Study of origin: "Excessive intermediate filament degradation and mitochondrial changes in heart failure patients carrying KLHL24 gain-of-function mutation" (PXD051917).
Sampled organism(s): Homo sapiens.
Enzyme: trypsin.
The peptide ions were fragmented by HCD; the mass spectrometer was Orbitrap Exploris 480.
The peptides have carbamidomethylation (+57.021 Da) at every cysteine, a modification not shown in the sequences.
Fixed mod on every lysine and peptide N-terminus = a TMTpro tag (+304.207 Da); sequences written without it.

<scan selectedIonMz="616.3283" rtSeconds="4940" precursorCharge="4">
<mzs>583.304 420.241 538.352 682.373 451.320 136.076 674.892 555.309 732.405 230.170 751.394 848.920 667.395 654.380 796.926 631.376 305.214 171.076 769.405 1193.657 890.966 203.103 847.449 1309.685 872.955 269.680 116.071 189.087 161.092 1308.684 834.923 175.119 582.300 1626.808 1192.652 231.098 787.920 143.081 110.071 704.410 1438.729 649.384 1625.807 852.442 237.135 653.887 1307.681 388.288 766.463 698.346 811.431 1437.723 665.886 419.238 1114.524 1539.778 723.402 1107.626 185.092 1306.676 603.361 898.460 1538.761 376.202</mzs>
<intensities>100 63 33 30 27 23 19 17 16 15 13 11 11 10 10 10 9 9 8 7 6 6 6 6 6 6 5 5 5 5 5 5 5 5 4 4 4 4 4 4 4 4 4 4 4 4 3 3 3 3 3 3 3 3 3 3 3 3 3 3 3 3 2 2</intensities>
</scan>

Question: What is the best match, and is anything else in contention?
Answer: {"DYVSTEDSPRLEVESK": "99%"}

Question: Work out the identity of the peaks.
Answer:
583.304  b2
420.241  b1
538.352  y2
682.373  b3
451.320  y1
136.076  Imm-Y
674.892  y9²⁺
555.309  a2
732.405  y10²⁺
751.394  b4-H2O
848.920  b12²⁺
667.395  y3
654.380  a3
796.926  y11²⁺
631.376  y8²⁺
305.214  whole tag
171.076  internal ST-H2O
769.405  b4
890.966  y13²⁺
203.103  internal TE-CO
847.449  y12²⁺
269.680  y2²⁺
189.087  internal ST
161.092  internal ST-CO
231.098  internal TE
787.920  y11-H2O²⁺
649.384  y3-H2O
852.442  b5-H2O
766.463  y4
665.886  y9-H2O²⁺
1114.524  b7
723.402  y10-H2O²⁺
185.092  internal SP
898.460  b13²⁺

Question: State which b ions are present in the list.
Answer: b1, b2, b3, b4, b7, b12 and b13.